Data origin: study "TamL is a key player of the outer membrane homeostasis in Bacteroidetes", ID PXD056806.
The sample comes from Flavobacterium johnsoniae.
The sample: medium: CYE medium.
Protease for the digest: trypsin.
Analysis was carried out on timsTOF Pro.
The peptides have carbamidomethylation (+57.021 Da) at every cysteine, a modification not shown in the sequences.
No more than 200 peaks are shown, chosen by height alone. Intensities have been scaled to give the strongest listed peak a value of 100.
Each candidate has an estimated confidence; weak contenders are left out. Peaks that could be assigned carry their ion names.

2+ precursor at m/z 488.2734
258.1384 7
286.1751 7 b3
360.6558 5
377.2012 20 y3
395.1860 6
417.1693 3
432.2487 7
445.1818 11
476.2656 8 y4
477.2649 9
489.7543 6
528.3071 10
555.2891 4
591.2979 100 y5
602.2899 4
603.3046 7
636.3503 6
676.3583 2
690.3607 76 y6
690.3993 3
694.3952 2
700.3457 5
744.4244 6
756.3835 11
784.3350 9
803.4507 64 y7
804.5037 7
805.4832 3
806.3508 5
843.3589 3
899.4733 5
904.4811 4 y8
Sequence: ATIVDVTEK
Confidence: secure, 99%
Formula: C42H74N10O16; Bonds covered: 6 of 8; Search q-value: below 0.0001; Neutral mass: 974.532 Da